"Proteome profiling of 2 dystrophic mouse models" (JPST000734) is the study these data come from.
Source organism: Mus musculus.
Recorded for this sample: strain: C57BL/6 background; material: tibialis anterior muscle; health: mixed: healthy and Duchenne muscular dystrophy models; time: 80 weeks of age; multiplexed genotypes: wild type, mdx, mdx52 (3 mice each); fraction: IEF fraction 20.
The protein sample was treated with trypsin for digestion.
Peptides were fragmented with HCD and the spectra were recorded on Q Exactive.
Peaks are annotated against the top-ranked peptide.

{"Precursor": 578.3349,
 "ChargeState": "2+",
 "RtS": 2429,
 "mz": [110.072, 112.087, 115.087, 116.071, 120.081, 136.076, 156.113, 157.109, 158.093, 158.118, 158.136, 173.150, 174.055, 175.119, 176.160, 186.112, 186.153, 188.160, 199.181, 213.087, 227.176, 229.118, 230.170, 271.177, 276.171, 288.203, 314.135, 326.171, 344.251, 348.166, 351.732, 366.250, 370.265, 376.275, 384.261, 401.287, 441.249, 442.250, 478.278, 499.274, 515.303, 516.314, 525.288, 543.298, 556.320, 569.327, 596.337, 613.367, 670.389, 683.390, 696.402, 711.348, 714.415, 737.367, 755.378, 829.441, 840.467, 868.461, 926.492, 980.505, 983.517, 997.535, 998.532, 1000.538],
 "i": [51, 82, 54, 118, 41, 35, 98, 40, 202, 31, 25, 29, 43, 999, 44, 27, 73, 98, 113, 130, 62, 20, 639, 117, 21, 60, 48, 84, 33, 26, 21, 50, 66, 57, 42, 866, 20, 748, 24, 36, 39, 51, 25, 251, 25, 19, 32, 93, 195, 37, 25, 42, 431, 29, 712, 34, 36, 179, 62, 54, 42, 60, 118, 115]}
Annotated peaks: 175.12 = y_1 | 401.29 = y_3 | 442.25 = b_2 | 755.38 = b_5 | 230.17 = tag ion | 714.42 = y_6 | 543.30 = b_3 | 158.09 = y_1-NH3 | 868.46 = b_6 | 213.09 = PD internal | 271.18 = y_2-NH3 | 199.18 = LL-CO internal | 613.37 = y_5 | 326.17 = PDL internal | 112.09 = Imm-R-NH3 | 227.18 = LL internal | 288.20 = y_2 | 516.31 = y_4 | 314.14 = DTP internal | 384.26 = y_3-NH3 | 157.11 = y_1-H2O | 515.30 = a_3 | 840.47 = a_6 | 829.44 = y_7 | 596.34 = y_5-NH3 | 737.37 = b_5-H2O | 696.40 = y_6-H2O | 525.29 = b_3-H2O | 229.12 = DL internal | 569.33 = p-H2O(2+)
What it could be:
  [TMT6plex]-PDTPDLLR | confident, 99%
Precursor mass error: +4.7 ppm; Cleavages seen: 7 of 7; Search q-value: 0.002; Species: Mus musculus; Measured neutral mass: 1154.655 Da; Cleavage: one end was not made by the enzyme; Order taken from the database: none